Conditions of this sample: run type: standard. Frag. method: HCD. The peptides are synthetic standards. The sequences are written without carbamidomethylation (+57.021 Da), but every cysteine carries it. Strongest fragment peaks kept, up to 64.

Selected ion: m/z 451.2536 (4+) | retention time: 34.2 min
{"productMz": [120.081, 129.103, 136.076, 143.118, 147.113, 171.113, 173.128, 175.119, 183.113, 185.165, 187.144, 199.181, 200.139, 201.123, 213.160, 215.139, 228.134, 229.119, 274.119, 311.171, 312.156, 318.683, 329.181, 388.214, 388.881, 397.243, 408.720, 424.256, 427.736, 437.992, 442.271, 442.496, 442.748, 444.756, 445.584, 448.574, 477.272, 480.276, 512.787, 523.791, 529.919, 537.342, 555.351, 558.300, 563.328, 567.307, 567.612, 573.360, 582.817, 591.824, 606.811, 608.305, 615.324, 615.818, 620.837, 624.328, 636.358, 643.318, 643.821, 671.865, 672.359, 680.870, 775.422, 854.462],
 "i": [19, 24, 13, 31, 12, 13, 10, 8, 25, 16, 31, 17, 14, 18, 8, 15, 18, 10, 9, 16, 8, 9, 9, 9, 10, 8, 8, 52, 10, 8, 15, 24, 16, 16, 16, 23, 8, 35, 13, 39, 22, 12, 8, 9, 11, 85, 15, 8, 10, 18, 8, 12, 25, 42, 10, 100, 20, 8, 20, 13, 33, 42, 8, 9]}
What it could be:
- QVTILNSSALHRFSTK [secure]
Monoisotopic mass: 1800.9846 Da; Error: +0.4 ppm; Bond coverage: 11 of 15
Annotation: 120.08 [immonium F], 129.10 [y1-H2O], 147.11 [y1], 173.13 [int. VT-CO], 183.11 [int. VT-H2O], 187.14 [int. TI-CO], 200.14 [a2], 201.12 [int. VT], 215.14 [int. TI], 228.13 [b2], 311.17 [b3-H2O], 312.16 [b3-NH3], 329.18 [b3], 388.21 [y6^2+], 424.26 [b4-H2O], 442.27 [b4], 444.76 [y7^2+], 480.28 [y8^2+], 523.79 [y9^2+], 537.34 [b5-H2O], 555.35 [b5], 558.30 [y10-H2O^2+], 567.31 [y10^2+], 582.82 [b11^2+], 615.32 [y11-H2O^2+], 615.82 [y11-NH3^2+], 624.33 [y11^2+], 671.87 [y12-H2O^2+], 672.36 [y12-NH3^2+], 680.87 [y12^2+], 775.42 [y6]